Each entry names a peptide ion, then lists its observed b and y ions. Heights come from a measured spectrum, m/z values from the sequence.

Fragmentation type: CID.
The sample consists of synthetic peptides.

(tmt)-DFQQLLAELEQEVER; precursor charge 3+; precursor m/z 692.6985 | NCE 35
304.1616 60 y2
403.2299 43 y3
451.7325 5 y7²⁺
492.2656 3 b2
516.2538 5 y8²⁺
532.2725 47 y4
551.7724 9 y9²⁺
608.3144 16 y10²⁺
620.3242 14 b3
660.3311 71 y5
664.8564 7 y11²⁺
728.8857 7 y12²⁺
748.3827 24 b4
789.3737 100 y6
861.4668 38 b5
866.4492 2 y14²⁺
902.4578 29 y7
974.5508 36 b6
1031.5004 24 y8
1045.5880 28 b7
1102.5375 21 y9
1174.6306 22 b8
1215.6216 5 y10
1287.7146 9 b9
1416.7572 7 b10

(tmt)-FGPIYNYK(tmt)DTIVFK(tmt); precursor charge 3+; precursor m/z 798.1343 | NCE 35
376.2757 49 y1
377.2386 20 b1
434.2601 16 b2
476.2893 6 y6²⁺
523.3442 48 y2
531.3129 4 b3
622.4125 41 y3
644.3969 17 b4
654.9182 10 y7²⁺
721.4158 41 b8²⁺
735.4966 28 y4
736.4499 23 y8²⁺
778.9293 100 b9²⁺
807.4603 16 b5
829.4531 19 b10²⁺
836.5443 59 y5
875.0030 32 y10²⁺
885.9952 64 b11²⁺
921.5032 20 b6
931.5450 6 y11²⁺
935.5294 54 b12²⁺
951.5712 28 y6
980.0714 49 y12²⁺
1008.5822 75 y13²⁺
1084.5665 9 b7
1308.8291 3 y7
1441.8243 6 b8
1471.8925 3 y8
1556.8513 3 b9
1585.9354 1 y9
1862.0828 3 y11

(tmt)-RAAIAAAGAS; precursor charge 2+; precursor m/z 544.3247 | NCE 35
305.1456 1 y4
356.7370 5 b5²⁺
386.2713 1 b1
392.2556 15 b6²⁺
427.7741 26 b7²⁺
447.2198 1 y6
456.2849 96 b8²⁺
491.8034 100 b9²⁺
528.3455 4 b3
641.4296 4 b4
712.4667 6 b5
783.5038 10 b6
854.5410 8 b7
911.5624 9 b8
982.5995 1 b9

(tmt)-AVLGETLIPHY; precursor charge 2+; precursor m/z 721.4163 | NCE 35
301.2073 2 b1
319.1401 6 y2
400.2757 2 b2
416.1928 43 y3
513.3598 2 b3
529.2769 2 y4
630.8793 12 b10²⁺
699.4238 5 b5
743.4086 1 y6
800.4716 4 b6
913.5556 21 b7
1026.6396 100 b8

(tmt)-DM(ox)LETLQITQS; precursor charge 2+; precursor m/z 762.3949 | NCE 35
335.1561 4 y3
345.1971 6 b1
448.2402 2 y4
576.2988 5 y5
605.3166 3 b3
689.3828 4 y6
734.3592 100 b4
790.4305 4 y7
835.4069 5 b5
919.4731 1 y8
948.4910 14 b6
1032.5571 1 y9
1076.5496 13 b7
1179.5925 2 y10
1189.6335 21 b8
1290.6813 8 b9

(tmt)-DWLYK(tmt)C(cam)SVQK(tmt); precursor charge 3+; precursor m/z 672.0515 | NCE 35
345.1971 37 b1
376.2757 22 y1
504.3343 32 y2
531.2765 18 b2
582.8445 38 b5²⁺
603.4027 17 y3
604.3653 33 y6²⁺
644.3605 22 b3
685.8970 23 y7²⁺
690.4348 18 y4
706.3759 34 b7²⁺
742.4390 39 y8²⁺
755.9100 31 b8²⁺
807.4238 14 b4
819.9393 39 b9²⁺
835.4786 100 y9²⁺
850.4654 28 y5
1164.6818 2 b5
1207.7233 1 y6
1483.8707 2 y8
1510.8129 2 b8

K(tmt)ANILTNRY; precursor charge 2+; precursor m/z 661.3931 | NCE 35
328.7183 4 b4²⁺
338.1823 9 y2
429.3023 13 b2
452.2252 13 y3
492.8056 9 b7²⁺
543.3452 39 b3
553.2729 26 y4
570.8561 100 b8²⁺
656.4293 4 b4
666.3569 4 y5
769.5134 61 b5
779.4410 9 y6
870.5610 26 b6
893.4839 13 y7
984.6039 17 b7

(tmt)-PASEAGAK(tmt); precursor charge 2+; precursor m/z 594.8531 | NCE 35
288.1894 1 y4²⁺
327.2230 4 b1
352.7107 17 y5²⁺
376.2757 44 y1
396.2267 2 y6²⁺
398.2601 32 b2
447.3128 17 y2
485.2921 34 b3
504.3343 63 y3
575.3714 100 y4
614.3347 61 b4
685.3718 35 b5
704.4140 25 y5
742.3933 21 b6
791.4460 56 y6
813.4304 33 b7
862.4832 20 y7